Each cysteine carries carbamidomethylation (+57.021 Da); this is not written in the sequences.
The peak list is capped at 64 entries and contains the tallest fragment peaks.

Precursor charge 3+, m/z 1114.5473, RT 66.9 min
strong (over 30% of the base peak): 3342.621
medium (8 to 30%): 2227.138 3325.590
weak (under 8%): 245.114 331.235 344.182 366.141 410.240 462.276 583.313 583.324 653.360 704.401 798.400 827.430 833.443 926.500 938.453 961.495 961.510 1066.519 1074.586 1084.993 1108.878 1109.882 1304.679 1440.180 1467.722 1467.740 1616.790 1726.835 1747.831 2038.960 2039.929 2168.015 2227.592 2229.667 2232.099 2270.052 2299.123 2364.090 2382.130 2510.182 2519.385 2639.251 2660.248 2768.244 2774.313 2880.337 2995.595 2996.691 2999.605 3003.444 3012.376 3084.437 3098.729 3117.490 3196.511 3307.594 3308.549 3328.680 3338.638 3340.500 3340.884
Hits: {"(pyro)-QVLDNLTM(ox)EKSDLEMQYETLQEELMALK": "highly likely, 85%"}
Molecular formula: C143H233N33O52S3 | Calculated mass: 3340.5764 Da | Cleavages seen: 11 of 27 | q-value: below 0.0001 | Order not fixed by the main ion series: Q1-E9, K10-E14, E18-T19, E23-L24, A26-K28
Matched peaks: 331.235 y3 +ALK, 462.276 y4 +M, 704.401 y6 +EL, 833.443 y7 +E, 961.495 y8 +Q, 1074.586 y9 +L, 1304.679 y11 +ET, 1467.740 y12 +Y, 798.400 y13++ +Q, 1726.835 y14 +M, 2299.123 y19, 2880.337 b24, 2364.090 b20-NH3

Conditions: Source species: Chryseobacterium nematophagum. Sample conditions: material: culture supernatant (secreted proteins); time: overnight culture; extract: TCA precipitation. The digestion used trypsin. Instrument of acquisition: timsTOF HT.